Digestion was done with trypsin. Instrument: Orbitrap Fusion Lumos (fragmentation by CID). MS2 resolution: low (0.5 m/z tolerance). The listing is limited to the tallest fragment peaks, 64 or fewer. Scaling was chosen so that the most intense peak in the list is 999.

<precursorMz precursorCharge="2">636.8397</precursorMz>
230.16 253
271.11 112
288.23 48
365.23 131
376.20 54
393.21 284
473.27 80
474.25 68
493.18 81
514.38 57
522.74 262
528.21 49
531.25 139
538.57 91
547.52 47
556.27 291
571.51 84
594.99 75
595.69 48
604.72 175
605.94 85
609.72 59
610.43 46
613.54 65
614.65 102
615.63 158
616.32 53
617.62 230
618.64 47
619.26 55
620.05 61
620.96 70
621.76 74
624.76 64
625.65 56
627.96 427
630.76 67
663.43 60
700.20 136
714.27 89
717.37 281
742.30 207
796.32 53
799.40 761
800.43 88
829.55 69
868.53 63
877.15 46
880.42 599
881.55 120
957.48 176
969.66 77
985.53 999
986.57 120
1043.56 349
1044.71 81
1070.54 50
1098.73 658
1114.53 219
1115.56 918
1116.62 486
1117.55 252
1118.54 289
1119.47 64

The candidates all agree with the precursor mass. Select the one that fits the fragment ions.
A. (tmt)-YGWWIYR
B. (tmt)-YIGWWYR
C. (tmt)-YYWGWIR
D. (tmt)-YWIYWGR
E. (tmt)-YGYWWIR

The answer is C.

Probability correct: 99%
Ions assigned:
  288.23 y2
  474.25 y3
  531.25 y4
  717.37 y5
  880.42 y6
  393.21 b1
  556.27 b2
  742.30 b3
  799.40 b4
  985.53 b5
  1098.73 b6
  271.11 y2-NH3
  365.23 a1
  528.21 a2
  714.27 a3
  957.48 a5
  1070.54 a6
  627.96 precursor-H2O++
  800.43 b4 13C
  881.55 y6 13C
  986.57 b5 13C